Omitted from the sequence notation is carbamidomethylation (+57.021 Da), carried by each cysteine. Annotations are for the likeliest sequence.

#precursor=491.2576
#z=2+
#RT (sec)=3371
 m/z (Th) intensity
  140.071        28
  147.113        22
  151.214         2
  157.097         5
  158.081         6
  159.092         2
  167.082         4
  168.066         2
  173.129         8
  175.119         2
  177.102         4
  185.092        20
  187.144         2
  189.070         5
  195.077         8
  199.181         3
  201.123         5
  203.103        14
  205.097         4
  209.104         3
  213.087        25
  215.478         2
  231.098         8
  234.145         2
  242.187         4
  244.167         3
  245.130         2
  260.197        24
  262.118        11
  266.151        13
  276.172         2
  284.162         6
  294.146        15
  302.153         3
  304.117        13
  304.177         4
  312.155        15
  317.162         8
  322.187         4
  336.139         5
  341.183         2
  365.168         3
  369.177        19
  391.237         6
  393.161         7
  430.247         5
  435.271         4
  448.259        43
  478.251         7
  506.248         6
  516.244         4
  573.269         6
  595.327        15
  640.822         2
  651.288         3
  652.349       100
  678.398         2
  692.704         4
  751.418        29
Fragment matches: y1 +K 147.113, y2 +L 260.197, y3 +M 391.237, y4 +G 448.259, y5 +F 595.327, y6 +G 652.349, y7 +V 751.418, b2 +ET 231.098, y2-H2O 242.187, y4-H2O 430.247, b2-H2O 213.087, b3-H2O 312.155, b4-H2O 369.177, b5-H2O 516.244, b6-H2O 573.269, a2 203.103, int VG 157.097, int TV-CO 173.129, int GF-CO 177.102, int GM 189.070, int TV 201.123, int GF 205.097, int ML 245.130, int GFG 262.118, int GML 302.153, int FGM 336.139, int GFGM 393.161
Proposed peptides:
* ETVGFGMLK (confidence 99%)
Calculated monoisotopic mass: 980.5001 Da
Precursor error: +0.6 ppm
Share of listed intensity explained: 68%
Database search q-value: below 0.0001
Source protein: Ragulator complex protein LAMTOR2 (LAMTOR2, Q3T132)
Residues: 97-105
Order not shown by the fragments: E1-T2

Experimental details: Derived from Bos taurus. Frozen pituitary tissue was bead-homogenised and the protein extracted, then digested with the PreOmics iST kit. Label-free LC-MS/MS used an M-Class UPLC coupled to a Q Exactive HF-X in random order. Proteins were quantified with MaxQuant. Experimental condition: material: anterior pituitary; treatment: high plane of nutrition; time: 21 weeks of age. Peptides were generated by digestion with trypsin. The data were collected using HCD fragmentation.